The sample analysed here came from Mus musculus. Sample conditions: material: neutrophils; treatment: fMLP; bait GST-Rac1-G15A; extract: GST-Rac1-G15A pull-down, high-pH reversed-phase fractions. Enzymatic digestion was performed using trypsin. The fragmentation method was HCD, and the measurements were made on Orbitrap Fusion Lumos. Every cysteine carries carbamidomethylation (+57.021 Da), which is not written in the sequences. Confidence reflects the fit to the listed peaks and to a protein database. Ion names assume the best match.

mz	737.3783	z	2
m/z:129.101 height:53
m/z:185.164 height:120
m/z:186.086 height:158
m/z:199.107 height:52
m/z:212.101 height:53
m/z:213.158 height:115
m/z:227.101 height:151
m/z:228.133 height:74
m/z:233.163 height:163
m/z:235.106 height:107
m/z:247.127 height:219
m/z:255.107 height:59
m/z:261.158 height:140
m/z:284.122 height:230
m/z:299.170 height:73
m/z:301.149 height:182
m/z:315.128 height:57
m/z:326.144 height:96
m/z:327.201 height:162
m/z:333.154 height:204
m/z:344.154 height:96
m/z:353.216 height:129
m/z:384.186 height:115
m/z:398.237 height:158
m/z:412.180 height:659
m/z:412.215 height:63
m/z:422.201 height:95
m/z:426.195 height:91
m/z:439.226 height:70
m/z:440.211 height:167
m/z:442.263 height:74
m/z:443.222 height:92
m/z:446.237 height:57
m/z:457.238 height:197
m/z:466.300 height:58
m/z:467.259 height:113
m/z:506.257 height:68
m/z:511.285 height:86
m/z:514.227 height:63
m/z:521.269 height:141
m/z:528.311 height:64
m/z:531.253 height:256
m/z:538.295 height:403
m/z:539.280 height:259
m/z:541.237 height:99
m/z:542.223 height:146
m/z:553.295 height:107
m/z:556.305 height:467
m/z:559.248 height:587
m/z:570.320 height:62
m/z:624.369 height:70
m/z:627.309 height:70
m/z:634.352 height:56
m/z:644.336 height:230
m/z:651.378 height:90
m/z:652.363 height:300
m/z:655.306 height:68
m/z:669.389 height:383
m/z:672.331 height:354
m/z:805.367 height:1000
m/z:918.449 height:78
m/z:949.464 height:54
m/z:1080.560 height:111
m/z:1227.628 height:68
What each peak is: 185.16 (a2), 213.16 (b2), 247.13 (y2), 284.12 (internal-PEG), 299.17 (internal-LNA), 315.13 (internal-EGQ), 327.20 (b3), 333.15 (internal-GQF), 344.15 (internal-NASA), 398.24 (b4), 412.18 (internal-PEGQ), 446.24 (internal-GQFI), 467.26 (b5-H2O), 528.31 (a6), 538.30 (b6-H2O), 539.28 (b6-NH3), 556.31 (b6), 559.25 (internal-PEGQF), 651.38 (b7-H2O), 652.36 (b7-NH3), 669.39 (b7), 672.33 (internal-PEGQFI), 805.37 (y7), 918.45 (y8), 1080.56 (b11), 1227.63 (b12)
Possible sequences:
* VLNASAIPEGQFID (prob. 99%)
Calculated monoisotopic mass: 1472.7511 Da; Cleavages seen: 7 of 13; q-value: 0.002; Specificity: one end was not made by the enzyme; Residues the ladder does not order: V1-L2, S5-A6, P8-Q11, I13-D14